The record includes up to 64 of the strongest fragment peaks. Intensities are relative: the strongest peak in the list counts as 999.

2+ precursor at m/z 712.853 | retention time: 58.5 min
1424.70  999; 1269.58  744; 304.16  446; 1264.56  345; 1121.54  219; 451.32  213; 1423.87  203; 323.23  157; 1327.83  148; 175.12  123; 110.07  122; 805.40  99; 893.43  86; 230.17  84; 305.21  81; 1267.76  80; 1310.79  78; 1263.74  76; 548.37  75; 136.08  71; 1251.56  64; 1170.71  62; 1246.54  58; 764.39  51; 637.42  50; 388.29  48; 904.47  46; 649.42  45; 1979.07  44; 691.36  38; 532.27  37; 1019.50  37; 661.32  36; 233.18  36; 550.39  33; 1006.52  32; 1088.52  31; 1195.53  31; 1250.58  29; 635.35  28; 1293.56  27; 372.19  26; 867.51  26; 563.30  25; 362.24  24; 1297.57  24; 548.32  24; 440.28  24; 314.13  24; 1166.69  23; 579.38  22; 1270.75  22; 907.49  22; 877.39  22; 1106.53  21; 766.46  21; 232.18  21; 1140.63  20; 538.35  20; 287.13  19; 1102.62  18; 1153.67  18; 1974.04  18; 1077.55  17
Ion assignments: y(1) = 175.12 | y(2)-NH3 = 287.13 | y(2) = 304.16 | tag ion = 305.21 | b(1) = 362.24 | y(4) = 532.27 | b(2) = 548.32 | b(3) = 635.35 | y(5) = 661.32 | b(4) = 764.39 | y(7) = 877.39 | b(5) = 893.43 | b(6) = 1006.52 | b(7) = 1121.54 | b(8) = 1250.58 | parent = 1424.70
Likeliest peptide: [TMTpro]-GWSEELDER - very strong, 99%
Calculated monoisotopic mass: 1423.6904 Da | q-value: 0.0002 | From protein: Rho GTPase-activating protein 12 (Arhgap12, A0A8I6AN18)

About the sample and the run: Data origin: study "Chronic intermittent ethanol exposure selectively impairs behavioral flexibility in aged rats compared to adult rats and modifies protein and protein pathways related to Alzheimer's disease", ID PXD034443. Sample: Rattus norvegicus. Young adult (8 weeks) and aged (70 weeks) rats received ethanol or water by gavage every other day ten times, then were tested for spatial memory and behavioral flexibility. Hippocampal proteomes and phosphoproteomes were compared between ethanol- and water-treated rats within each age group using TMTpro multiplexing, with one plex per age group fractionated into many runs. Conditions of this sample: material: hippocampus; time: young adult (8 weeks old at start); tmt mix: ethanol gavage and water gavage rats; fraction: 9. Proteolytic enzyme: trypsin. These spectra were measured on Q Exactive HF.